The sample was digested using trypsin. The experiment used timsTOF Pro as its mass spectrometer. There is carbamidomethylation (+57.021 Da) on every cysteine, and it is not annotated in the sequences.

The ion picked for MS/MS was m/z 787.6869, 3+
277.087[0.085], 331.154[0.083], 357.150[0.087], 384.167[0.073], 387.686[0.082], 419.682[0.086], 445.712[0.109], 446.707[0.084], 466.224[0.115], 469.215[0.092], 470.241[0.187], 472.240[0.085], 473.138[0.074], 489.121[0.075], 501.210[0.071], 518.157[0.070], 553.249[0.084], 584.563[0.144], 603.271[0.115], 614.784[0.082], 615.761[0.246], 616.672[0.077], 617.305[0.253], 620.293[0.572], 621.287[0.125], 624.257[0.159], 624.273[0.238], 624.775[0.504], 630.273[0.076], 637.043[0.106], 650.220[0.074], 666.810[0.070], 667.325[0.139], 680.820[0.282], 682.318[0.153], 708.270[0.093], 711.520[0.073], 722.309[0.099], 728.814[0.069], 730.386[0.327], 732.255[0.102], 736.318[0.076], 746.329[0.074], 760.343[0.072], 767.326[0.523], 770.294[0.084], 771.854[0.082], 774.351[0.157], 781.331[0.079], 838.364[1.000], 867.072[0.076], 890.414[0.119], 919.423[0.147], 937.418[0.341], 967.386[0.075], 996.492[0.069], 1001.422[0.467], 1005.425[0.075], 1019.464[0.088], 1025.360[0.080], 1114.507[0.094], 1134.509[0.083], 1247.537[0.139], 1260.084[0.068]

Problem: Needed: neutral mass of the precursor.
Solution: Mass (neutral) 2360.039 Da, computed as (m/z − 1.00728) × 3.

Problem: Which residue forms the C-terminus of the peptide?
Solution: R, arginine.

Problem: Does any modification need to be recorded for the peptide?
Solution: Yes. Present: oxidation on M14.

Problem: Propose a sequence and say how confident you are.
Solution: LPCVFICENNLYAM[Oxidation]GTSAER (prob. 99%)

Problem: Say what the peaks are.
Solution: {"y_6": 620.293, "y_7 +M[Oxidation]": 767.326, "y_7^2+": 384.167, "y_8 +A": 838.364, "y_8^2+": 419.682, "y_9 +Y": 1001.422, "y_9^2+": 501.210, "y_10 +L": 1114.507, "y_11^2+ +N": 614.784, "y_13^2+ +EN": 736.318, "b_4": 470.241, "b_5 +F": 617.305, "b_6 +I": 730.386, "b_7 +C": 890.414, "b_8 +E": 1019.464, "b_10 +NN": 1247.537, "y_6-NH3": 603.271, "y_8-CH4SO^2+": 387.686, "y_9-CH4SO^2+": 469.215, "int CENN": 518.157}

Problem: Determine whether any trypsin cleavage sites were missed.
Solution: None present.